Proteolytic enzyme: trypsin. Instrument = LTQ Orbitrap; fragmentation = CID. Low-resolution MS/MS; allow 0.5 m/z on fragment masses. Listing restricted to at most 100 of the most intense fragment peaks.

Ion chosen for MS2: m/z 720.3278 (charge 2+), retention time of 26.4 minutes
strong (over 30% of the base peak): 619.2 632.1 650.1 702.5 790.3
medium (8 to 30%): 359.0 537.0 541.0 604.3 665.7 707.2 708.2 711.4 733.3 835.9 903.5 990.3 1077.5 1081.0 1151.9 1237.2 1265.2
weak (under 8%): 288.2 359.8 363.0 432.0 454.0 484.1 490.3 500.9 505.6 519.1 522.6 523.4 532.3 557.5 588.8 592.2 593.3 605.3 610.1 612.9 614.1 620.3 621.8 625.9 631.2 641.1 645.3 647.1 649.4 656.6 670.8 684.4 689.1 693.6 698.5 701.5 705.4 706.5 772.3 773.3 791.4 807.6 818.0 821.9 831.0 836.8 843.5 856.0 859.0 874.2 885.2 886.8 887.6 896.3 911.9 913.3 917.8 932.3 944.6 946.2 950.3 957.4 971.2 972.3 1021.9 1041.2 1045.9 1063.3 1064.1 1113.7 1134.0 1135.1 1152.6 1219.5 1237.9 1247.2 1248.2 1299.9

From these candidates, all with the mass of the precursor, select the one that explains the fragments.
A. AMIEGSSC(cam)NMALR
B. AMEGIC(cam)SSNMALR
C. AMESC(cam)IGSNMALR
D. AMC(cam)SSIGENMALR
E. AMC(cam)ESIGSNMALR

The answer is D, AMC(cam)SSIGENMALR. In terms of matched b and y ions, the counts are 13 for A, 12 for B, 13 for C, 21 for D and 14 for E.

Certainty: secure, 99%
Assignments:
- y2, 288.2
- y3, 359.0
- y3 isotope, 359.8
- b3, 363.0
- y4, 490.3
- b5-H2O, 519.1
- b5, 537.0
- y5, 604.3
- y5 isotope, 605.3
- y11²⁺, 619.2
- b6-H2O, 632.1
- b6, 650.1
- b7-H2O, 689.1
- b7, 707.2
- parent-H2O²⁺, 711.4
- y6, 733.3
- y7-H2O, 772.3
- y7, 790.3
- y7 isotope, 791.4
- b8-H2O, 818.0
- b8, 835.9
- b8 isotope, 836.8
- y8, 903.5
- b9-H2O, 932.3
- b9, 950.3
- y9-H2O, 972.3
- y9, 990.3
- b10-H2O, 1063.3
- y10, 1077.5
- b10, 1081.0
- y11, 1237.2
- b12, 1265.2